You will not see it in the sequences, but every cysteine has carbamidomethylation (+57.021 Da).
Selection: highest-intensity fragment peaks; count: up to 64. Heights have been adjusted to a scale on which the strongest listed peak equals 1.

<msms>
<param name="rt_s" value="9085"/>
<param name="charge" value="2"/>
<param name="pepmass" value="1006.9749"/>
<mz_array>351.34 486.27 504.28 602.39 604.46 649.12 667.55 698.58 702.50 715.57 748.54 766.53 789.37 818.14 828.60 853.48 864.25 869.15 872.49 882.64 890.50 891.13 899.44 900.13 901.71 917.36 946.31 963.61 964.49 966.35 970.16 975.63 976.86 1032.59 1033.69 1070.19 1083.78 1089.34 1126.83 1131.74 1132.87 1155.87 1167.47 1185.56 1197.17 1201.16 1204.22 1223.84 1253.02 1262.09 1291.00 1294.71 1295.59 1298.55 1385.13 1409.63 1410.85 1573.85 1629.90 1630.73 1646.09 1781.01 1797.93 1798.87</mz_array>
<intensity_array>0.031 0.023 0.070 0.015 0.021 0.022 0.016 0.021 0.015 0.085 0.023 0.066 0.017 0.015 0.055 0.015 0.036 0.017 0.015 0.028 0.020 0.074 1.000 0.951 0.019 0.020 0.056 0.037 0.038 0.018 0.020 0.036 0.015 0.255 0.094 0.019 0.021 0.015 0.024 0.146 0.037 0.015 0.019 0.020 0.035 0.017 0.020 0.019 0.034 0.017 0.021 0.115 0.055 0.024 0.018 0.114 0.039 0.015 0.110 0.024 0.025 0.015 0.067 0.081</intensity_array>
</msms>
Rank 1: SQPAGYDYVGFINSYFGK (99%)
Monoisotopic mass: 2011.9316 Da; Explained intensity: 54%; Bond coverage: 10 of 17; Source protein: Spectrin alpha chain, erythrocytic 1 (SPTA1, F1MMQ8)
Fragment assignments: 351.34 y3 | 604.46 b6 | 715.57 y6 | 828.60 y7 | 882.64 b8 | 899.44 y16²⁺ | 964.49 b9-NH3 | 975.63 y8 | 1032.59 y9 | 1033.69 y9 isotope | 1131.74 y10 | 1132.87 y10 isotope | 1294.71 y11 | 1295.59 y11 isotope | 1409.63 y12 | 1629.90 y14 | 1630.73 y14 isotope | 1797.93 y16 | 1798.87 y16 isotope

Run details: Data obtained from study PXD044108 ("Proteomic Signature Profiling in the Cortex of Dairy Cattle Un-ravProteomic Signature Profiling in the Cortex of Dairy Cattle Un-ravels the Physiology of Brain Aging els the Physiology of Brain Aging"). The biological material was derived from Bos taurus. Sample conditions: material: brain cortex; health: healthy; treatment: aged (16-24 years). The protease used was trypsin. Tandem mass spectra were obtained on LTQ Orbitrap by means of CID fragmentation. Expect fragment mass errors of up to 0.5 m/z.